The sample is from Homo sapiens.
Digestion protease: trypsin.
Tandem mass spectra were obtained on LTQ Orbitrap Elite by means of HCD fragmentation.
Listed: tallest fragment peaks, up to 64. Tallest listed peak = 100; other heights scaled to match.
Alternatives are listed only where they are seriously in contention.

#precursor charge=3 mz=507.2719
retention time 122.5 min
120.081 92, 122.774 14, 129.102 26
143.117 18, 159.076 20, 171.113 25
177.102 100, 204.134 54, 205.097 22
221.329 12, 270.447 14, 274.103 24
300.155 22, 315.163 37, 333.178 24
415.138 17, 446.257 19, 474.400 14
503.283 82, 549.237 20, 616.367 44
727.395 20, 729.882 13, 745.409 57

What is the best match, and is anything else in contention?
GFASADLIEIGLEGK
Chance of being right: 0.99
Could also be: nothing close

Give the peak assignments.
120.08	imm F
129.10	y1-18
143.12	internal IG-28
159.08	internal AS
171.11	internal IG
177.10	a2
204.13	y2
205.10	b2
274.10	internal SAD
300.16	internal ADL
315.16	y3-18
333.18	y3
446.26	y4
503.28	y5
549.24	b6
616.37	y6
727.40	y7-18
745.41	y7

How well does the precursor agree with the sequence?
By calculation the m/z is 507.2716, which means an error of +0.6 ppm.

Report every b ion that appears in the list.
b2 and b6.

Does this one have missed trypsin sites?
Missed sites: 0.